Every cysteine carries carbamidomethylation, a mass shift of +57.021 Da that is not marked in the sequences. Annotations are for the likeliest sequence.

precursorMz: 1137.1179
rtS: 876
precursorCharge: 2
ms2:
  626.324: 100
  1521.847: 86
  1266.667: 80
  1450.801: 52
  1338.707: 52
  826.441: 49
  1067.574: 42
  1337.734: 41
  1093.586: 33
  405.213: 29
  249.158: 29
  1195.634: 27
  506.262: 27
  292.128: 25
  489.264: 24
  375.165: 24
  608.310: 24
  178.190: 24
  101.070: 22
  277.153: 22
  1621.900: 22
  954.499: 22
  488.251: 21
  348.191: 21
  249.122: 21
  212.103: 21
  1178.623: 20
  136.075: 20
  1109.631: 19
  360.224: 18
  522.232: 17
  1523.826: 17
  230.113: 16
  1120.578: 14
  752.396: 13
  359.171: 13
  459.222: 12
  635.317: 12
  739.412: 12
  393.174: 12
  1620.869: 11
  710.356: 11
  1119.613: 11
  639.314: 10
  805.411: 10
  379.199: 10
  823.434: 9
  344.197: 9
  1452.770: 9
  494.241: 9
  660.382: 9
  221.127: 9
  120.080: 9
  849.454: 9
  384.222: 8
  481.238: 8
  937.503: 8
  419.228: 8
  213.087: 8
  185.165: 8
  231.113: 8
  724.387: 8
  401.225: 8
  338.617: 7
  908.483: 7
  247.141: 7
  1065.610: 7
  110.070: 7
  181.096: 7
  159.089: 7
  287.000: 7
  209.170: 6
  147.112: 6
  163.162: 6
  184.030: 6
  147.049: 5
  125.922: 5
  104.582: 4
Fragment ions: y(1) at 147.112, y(3) at 360.224, y(4) at 489.264, y(5) at 626.324, y(6) at 739.412, y(7) at 826.441, y(8) at 954.499, y(9) at 1067.574, y(10) at 1195.634, y(11) at 1266.667, y(12) at 1337.734, y(13) at 1450.801, y(14) at 1521.847, b(2) at 277.153, b(3) at 405.213, b(4) at 506.262, b(6) at 752.396, b(7) at 823.434, y(5)-H2O at 608.310, y(10)-NH3 at 1178.623, b(4)-H2O at 488.251, b(5)-H2O at 635.317, b(7)-H2O at 805.411, a(2) at 249.158, QT-H2O internal at 212.103, TF-CO internal at 221.127, QT internal at 230.113, TF-H2O internal at 231.113, TF internal at 249.122, YQ internal at 292.128, TFV internal at 348.191, YQT-H2O internal at 375.165, LAAQ internal at 384.222, YQT internal at 393.174, TFVA internal at 419.228, Q immonium at 101.070, H immonium at 110.070, F immonium at 120.080, Y immonium at 136.075
Top candidate: IYQTFVALAAQLQSIHENVK, probability 99%
Calculated monoisotopic mass: 2272.2216 Da; Precursor mass error: -0.1 ppm; Bond coverage: 16 of 19; Observed mass: 2272.221 Da

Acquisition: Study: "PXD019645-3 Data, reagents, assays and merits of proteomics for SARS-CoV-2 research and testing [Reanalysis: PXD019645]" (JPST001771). Sample details: material: cells. Enzymatic digestion was performed using trypsin. The instrument used was Orbitrap Fusion Lumos.